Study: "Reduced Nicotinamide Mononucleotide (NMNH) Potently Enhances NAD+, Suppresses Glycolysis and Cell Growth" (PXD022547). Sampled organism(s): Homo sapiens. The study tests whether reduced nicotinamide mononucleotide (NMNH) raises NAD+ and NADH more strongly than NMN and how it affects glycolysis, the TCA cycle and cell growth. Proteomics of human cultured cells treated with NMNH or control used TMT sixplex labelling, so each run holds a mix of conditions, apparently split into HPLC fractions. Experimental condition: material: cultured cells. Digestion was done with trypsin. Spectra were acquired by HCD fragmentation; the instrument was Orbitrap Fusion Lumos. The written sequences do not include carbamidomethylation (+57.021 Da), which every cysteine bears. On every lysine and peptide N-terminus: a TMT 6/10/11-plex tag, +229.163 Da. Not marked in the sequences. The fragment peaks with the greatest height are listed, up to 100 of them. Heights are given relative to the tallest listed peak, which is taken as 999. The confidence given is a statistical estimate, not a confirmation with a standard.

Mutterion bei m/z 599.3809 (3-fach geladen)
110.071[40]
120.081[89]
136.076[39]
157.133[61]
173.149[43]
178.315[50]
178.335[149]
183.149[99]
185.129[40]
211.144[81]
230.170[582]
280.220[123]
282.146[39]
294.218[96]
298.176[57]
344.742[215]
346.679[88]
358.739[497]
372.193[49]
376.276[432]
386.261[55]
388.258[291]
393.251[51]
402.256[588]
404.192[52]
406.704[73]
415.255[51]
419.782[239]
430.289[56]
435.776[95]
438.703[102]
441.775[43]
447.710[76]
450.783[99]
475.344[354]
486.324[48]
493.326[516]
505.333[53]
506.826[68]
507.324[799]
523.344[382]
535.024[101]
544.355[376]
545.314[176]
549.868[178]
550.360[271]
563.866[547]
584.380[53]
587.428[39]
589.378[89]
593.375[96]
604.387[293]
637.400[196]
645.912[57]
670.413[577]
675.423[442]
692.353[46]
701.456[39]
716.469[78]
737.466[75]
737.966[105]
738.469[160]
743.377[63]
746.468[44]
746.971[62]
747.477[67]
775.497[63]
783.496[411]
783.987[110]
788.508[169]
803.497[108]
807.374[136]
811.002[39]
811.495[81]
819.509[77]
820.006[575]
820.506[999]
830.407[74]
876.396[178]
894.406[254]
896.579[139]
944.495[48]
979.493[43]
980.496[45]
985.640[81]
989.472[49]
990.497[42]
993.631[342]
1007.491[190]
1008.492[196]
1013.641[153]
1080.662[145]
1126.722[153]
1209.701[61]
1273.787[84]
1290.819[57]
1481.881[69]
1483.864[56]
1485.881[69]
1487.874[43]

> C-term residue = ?
It is lysine (K).

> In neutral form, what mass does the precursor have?
Neutral mass = 3 × (m/z − 1.00728) = 1795.121 Da.

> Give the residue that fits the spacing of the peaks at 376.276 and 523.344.
Gap 147.068: phenylalanine (F), residue mass 147.068.

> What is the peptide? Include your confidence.
1) KILPESFFK [0.85]
2) anything else [0.15]

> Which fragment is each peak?
immonium F = 120.081, intact tag = 230.170, b1++ = 294.218, y1 = 376.276, y2-H2O = 505.333, y2 = 523.344, b6++ = 563.866, b1 = 587.428, p-H2O+++ = 593.375, b7++ = 637.400, y3 = 670.413, b6 = 1126.722, y8 = 1209.701, b7 = 1273.787
Looks chimeric with: SLDM[Oxidation]DSIIAEVK [z=3] - b2 = 430.289, y2 = 475.344, b3 = 545.314, y3 = 604.387, y4 = 675.423, b4 = 692.353, y5 = 788.508, b5 = 807.374, b6 = 894.406, b7 = 1007.491